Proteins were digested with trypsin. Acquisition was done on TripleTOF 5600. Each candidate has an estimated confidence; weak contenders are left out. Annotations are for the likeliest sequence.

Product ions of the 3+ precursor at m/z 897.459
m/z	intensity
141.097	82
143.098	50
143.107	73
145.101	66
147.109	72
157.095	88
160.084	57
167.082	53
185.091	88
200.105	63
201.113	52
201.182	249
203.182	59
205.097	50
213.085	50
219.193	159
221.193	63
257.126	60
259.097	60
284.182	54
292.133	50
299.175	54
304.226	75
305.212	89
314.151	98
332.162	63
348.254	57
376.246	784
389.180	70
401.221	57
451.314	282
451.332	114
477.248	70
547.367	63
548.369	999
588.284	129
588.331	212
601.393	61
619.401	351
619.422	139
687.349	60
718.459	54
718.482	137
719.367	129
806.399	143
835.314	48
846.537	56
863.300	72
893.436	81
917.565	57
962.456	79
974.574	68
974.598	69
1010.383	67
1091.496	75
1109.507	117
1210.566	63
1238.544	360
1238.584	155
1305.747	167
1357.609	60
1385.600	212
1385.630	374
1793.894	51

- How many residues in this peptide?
  20 amino acid residues.

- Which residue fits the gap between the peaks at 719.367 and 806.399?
  Delta = 87.032; match: serine (S) (residue mass 87.032).

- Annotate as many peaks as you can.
  157.095 → internal PS-CO
167.082 → internal PS-H2O
185.091 → internal PS
200.105 → internal AQ
205.097 → internal FG
213.085 → internal PD
305.212 → cleaved tag
314.151 → internal FPS-H2O
332.162 → internal FPS
348.254 → a(1)
376.246 → b(1)
389.180 → internal PSFG
451.314 → y(1)
548.369 → y(2)
588.331 → b(3)
601.393 → y(3)-H2O
619.401 → y(3)
718.482 → y(4)
719.367 → b(4)
806.399 → b(5)
846.537 → y(5)
893.436 → b(6)
917.565 → y(6)
962.456 → b(7)-H2O
974.598 → y(7)
1091.496 → b(8)-H2O
1109.507 → b(8)
1238.544 → b(9)
1305.747 → y(10)
1385.630 → b(10)

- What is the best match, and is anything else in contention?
  1. [+304.2054]-APDMSSSEEFPSFGAQVAPK[+304.2054]: 99%

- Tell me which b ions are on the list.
  b1, b3, b4, b5, b6, b8, b9 and b10.